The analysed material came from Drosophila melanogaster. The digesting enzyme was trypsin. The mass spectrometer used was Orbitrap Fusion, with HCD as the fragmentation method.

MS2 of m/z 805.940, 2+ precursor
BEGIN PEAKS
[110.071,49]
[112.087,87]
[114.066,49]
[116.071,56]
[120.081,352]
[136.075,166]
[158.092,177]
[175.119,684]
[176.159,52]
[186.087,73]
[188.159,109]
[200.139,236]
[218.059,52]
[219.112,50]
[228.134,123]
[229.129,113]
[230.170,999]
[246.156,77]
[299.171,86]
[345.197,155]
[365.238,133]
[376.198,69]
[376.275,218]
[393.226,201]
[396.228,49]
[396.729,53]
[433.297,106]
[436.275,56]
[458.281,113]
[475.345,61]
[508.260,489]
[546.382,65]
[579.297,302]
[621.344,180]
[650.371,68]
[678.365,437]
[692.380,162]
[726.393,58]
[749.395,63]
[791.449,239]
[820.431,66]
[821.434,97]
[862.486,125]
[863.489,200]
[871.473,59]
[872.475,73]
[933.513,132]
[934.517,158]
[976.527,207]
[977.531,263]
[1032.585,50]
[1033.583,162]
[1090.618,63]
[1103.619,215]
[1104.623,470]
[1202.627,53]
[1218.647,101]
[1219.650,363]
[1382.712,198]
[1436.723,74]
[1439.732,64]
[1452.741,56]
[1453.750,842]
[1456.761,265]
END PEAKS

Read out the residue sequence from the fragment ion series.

Charge 2+ and m/z 805.940 put the neutral mass of the precursor at 1609.865 Da.

y series read C-terminus first; origin at water plus a proton (19.018):
y1 175.119: +156.101 = R
y2 246.156: +71.037 = A
y(n) 749.395: +503.239 = a stretch of undetermined residues
y(n) 820.431: +71.036 = A
y(n) 933.513: +113.082 = L/I
y(n) 1032.585: +99.072 = V
y(n) 1103.619: +71.034 = A
Whole peptide (MH+) minus the last y ion: 507.25 = a gap that may be D + Y, or F + M, or M + M(+15.99), after taking off the terminal +229.16 (this step gives no order)

b ladder from the N-terminus, baseline proton = 1.007:
b2 508.260: +507.253 = a gap that may be D + Y, or F + M, or M + M(+15.99), after taking off the terminal +229.16 (this step gives no order)
b3 579.297: +71.037 = A
b4 678.365: +99.068 = V
b5 791.449: +113.084 = L/I
b6 862.486: +71.037 = A
b7 976.527: +114.041 = N
b9 1218.647: +242.120 = a gap that may be E + L/I, or N + Q (this step gives no order)
Remainder from the last b ion to MH+ minus water: 374.22 = a stretch of undetermined residues

b 1218.647 plus y 246.156 differs from the neutral mass plus two protons by 147.08 = F

Sequence with mass gaps: (507.253 Da)AVLAN(242.120 Da)FAR. Each L may be isoleucine.

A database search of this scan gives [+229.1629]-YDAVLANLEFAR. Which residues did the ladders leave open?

[+229.1629]-YD weighs 507.253, for the gap of 507.253.
LE weighs 242.127, for the gap of 242.120.
The whole peptide comes to 1609.867 Da, against 1609.865 measured.

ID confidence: 0.99
Matched peaks: intact tag at 230.170; y1 at 175.119; b2 at 508.260; b4 at 678.365; imm. F at 120.081; b3 at 579.297; b5 at 791.449; y10 at 1103.619; b7 at 976.527; y1-17 at 158.092; imm. Y at 136.075; a1 at 365.238; y8 at 933.513; b6 at 862.486; y2-17 at 229.129; b9 at 1218.647; imm. R-17 at 112.087; internal LAN at 299.171; y2 at 246.156; y3-17 at 376.198; a4 at 650.371; y7 at 820.431; y6 at 749.395; y9 at 1032.585